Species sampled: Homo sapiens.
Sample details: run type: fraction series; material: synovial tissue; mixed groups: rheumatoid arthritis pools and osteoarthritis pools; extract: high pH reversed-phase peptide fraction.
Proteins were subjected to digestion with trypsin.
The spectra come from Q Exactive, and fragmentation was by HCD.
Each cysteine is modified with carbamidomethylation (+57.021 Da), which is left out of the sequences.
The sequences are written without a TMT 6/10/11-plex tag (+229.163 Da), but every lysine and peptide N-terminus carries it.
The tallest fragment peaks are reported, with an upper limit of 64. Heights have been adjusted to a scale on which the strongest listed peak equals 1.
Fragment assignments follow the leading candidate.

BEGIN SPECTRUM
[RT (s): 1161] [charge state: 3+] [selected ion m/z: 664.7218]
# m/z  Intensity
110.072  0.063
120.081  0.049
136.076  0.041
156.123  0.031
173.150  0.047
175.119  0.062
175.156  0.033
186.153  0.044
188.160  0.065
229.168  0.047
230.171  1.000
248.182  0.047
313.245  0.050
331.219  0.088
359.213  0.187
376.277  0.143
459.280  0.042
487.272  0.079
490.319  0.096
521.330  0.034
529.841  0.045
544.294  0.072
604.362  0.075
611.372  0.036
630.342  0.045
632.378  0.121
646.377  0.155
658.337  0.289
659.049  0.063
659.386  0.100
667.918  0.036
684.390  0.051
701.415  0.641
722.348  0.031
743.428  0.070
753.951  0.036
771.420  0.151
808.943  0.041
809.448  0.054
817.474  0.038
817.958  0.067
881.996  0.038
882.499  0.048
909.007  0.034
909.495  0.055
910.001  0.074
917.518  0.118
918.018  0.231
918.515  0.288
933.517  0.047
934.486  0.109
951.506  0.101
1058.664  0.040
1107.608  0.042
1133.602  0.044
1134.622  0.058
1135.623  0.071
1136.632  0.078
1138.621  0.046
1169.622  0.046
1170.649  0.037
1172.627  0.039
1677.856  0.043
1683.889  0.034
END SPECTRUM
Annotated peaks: 376.277 = y1, 490.319 = y2, 604.362 = y3, 701.415 = y4, 1058.664 = y5, 529.841 = y5++, 611.372 = y6++, 667.918 = y7++, 817.474 = y10++, 359.213 = b1, 487.272 = b2, 544.294 = b3, 658.337 = b4, 771.420 = b5, 934.486 = b6, 646.377 = b7++, 808.943 = b10++, 684.390 = y4-NH3, 521.330 = y5-NH3++, 331.219 = a1, 459.280 = a2, 630.342 = a4, 743.428 = a5, 659.049 = precursor-NH3+++, 136.076 = immonium Y, 230.171 = tag ion, 659.386 = precursor-NH3+++ M+1, 809.448 = b10++ M+1
Candidates, best first:
1. EQGNIYKPNNK (confidence 0.99)
Formula: C80[13C]12H149N20[15N]3O25
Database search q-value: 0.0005
Observed mass: 1991.144 Da
Stretches of unproven order: none